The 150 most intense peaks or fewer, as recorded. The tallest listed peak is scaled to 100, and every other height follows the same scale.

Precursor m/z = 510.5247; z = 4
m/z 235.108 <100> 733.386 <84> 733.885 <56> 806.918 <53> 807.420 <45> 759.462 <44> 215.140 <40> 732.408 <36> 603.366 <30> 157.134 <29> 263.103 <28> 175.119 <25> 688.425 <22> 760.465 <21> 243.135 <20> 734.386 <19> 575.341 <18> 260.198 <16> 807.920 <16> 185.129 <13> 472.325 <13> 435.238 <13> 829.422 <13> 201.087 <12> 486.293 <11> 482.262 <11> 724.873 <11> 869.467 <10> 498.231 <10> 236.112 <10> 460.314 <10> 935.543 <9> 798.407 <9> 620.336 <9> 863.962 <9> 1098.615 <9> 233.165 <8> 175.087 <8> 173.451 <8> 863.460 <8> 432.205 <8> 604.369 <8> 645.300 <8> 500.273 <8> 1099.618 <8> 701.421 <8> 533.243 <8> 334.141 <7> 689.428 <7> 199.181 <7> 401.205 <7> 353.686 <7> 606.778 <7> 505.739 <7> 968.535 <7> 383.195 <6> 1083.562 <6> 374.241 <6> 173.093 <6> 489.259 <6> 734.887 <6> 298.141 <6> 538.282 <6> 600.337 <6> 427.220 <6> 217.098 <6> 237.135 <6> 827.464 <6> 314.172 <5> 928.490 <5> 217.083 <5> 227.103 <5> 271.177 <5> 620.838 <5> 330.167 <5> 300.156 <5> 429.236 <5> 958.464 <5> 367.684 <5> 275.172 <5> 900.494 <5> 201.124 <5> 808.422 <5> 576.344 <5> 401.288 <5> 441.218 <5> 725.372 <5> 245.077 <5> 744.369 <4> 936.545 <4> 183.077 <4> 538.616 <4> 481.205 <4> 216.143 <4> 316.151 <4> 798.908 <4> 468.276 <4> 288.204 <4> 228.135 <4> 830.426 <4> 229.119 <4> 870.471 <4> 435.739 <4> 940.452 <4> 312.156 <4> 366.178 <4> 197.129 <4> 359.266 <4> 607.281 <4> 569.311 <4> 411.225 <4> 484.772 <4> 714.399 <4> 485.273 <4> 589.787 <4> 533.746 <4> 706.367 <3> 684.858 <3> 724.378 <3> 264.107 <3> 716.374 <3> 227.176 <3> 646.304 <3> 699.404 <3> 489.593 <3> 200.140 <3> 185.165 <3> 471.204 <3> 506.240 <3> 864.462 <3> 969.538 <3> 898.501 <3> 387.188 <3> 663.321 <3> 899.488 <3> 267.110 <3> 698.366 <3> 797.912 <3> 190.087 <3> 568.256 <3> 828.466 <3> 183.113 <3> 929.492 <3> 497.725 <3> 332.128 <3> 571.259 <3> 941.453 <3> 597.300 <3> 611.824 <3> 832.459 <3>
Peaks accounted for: 175.119 = y1, 288.204 = y2, 401.288 = y3, 472.325 = y4, 603.366 = y5, 732.408 = y6, 869.467 = y7, 435.238 = y7(2+), 968.535 = y8, 484.772 = y8(2+), 1083.562 = y9, 620.336 = y10(2+), 684.858 = y11(2+), 733.386 = y12(2+), 489.259 = y12(3+), 806.918 = y13(2+), 538.282 = y13(3+), 863.460 = y14(2+), 243.135 = b2, 314.172 = b3, 271.177 = y2-NH3, 714.399 = y6-H2O, 611.824 = y10-NH3(2+), 724.378 = y12-H2O(2+), 724.873 = y12-NH3(2+), 797.912 = y13-H2O(2+), 798.407 = y13-NH3(2+), 215.140 = a2, 332.128 = int(EMA), 366.178 = int(VHE), 481.205 = int(DVHE), 498.231 = int(PERD), 597.300 = int(PERDV), 216.143 = a2 M+1, 435.739 = y7(2+) M+1, 485.273 = y8(2+) M+1, 489.593 = y12(3+) M+1, 538.616 = y13(3+) M+1, 604.369 = y5 M+1, 620.838 = y10(2+) M+1, 725.372 = y12-NH3(2+) M+1, 733.885 = y12(2+) M+1, 734.386 = y12(2+) M+2, 734.887 = y12(2+) M+3, 798.908 = y13-NH3(2+) M+1, 807.420 = y13(2+) M+1, 807.920 = y13(2+) M+2, 808.422 = y13(2+) M+3, 863.962 = y14(2+) M+1, 864.462 = y14(2+) M+2, 870.471 = y7 M+1, 969.538 = y8 M+1
Proposed peptides:
* LEAIFPERDVHEMALIR	very strong
Modifications: none
Elemental formula: C91H147N25O26S
Monoisotopic mass: 2038.0670 Da
Precursor mass error: +1.3 ppm
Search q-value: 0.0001
Protein's organism: Fusobacterium nucleatum
Order not shown by the fragments: L1-E2

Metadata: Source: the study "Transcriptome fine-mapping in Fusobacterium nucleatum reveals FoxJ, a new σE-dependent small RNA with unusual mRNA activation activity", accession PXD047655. The sample was sourced from Fusobacterium nucleatum subsp. nucleatum ATCC 23726. The sample: strain: ATCC 23726; material: cells; genome: NZ_CP028109.1. Digestion enzyme: trypsin. How were the spectra acquired? On Orbitrap Fusion, using HCD.